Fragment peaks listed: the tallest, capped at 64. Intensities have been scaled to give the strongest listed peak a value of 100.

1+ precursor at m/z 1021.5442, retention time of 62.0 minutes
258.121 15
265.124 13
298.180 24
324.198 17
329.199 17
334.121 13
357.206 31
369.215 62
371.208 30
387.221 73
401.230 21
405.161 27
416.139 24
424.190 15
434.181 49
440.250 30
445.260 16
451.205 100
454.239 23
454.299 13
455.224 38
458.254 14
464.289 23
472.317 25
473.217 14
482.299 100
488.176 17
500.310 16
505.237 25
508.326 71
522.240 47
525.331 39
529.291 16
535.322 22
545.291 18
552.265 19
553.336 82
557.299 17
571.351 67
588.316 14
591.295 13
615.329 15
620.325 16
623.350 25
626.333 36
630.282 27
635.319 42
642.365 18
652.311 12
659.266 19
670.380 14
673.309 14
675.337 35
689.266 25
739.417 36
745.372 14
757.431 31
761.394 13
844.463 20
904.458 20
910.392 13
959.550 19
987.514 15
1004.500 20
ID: TLATIAWM[+15.9949]V (99%)
Modifications: oxidation on M8; Chemical formula: C47H76N10O13S; Matched intensity: 44%; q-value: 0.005; Taxon: Homo sapiens; Neutral mass: 1020.537 Da; Order taken from the database: T1-T4
Identified fragments: [(265.12, "y2 +M[+15.9949]V"), (451.21, "y3 +W"), (522.24, "y4 +A"), (635.32, "y5 +I"), (387.22, "b4"), (500.31, "b5 +I"), (571.35, "b6 +A"), (757.43, "b7 +W"), (904.46, "b8 +M[+15.9949]"), (369.22, "b4-H2O"), (482.30, "b5-H2O"), (553.34, "b6-H2O"), (739.42, "b7-H2O"), (472.32, "a5"), (1004.50, "parent-NH3"), (371.21, "int(IAW)"), (405.16, "int(AWM[+15.9949])")]

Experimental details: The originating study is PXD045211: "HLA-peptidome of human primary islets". This sample is of Homo sapiens origin. Experimental condition: material: pancreatic islets; clinical group: non-diabetic donor; treatment: none (untreated); extract: HLA class I-bound peptides (W6/32 immunoprecipitation). No protease was added before measurement. The instrument in this experiment was timsTOF SCP.